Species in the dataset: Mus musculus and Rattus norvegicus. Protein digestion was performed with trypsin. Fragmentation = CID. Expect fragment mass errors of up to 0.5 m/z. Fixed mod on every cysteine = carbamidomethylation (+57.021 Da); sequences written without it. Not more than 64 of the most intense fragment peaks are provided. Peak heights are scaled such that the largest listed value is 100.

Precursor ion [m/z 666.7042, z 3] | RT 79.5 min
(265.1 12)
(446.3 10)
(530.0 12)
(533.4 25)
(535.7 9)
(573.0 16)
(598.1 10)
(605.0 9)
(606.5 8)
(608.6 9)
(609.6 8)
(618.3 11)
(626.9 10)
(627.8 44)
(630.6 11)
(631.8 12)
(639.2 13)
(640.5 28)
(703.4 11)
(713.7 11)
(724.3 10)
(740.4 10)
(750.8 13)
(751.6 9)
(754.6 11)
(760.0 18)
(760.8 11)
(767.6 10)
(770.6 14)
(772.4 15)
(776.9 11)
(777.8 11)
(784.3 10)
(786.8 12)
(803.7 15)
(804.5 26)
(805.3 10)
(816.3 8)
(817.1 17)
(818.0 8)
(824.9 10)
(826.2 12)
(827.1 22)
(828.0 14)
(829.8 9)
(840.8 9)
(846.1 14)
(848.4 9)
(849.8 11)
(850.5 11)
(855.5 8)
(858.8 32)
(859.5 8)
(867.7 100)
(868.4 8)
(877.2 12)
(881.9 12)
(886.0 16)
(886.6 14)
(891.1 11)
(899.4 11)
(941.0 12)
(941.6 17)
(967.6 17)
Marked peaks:
265.1  y2
804.5  y7
573.0  y10++
772.4  y14++
886.0  y16++
740.4  b7
967.6  b9
598.1  b11++
703.4  b13++
760.0  b14++
803.7  b15++
867.7  b16++
941.0  b17++
858.8  b16-H2O++
805.3  y7 13C
Assignment: NINIGDLNIKVPNLSQFV - high
PTMs: none
Elemental formula: C90H148N24O27
Calculated mass: 1997.0946 Da
Mass error: -1.9 ppm
Matched intensity: 34%
Cleavages seen: 11 of 17
Observed mass: 1997.091 Da
Residues the ladder does not order: N1-I2, N3-I4, G5-L7, K10-V11, P12-N13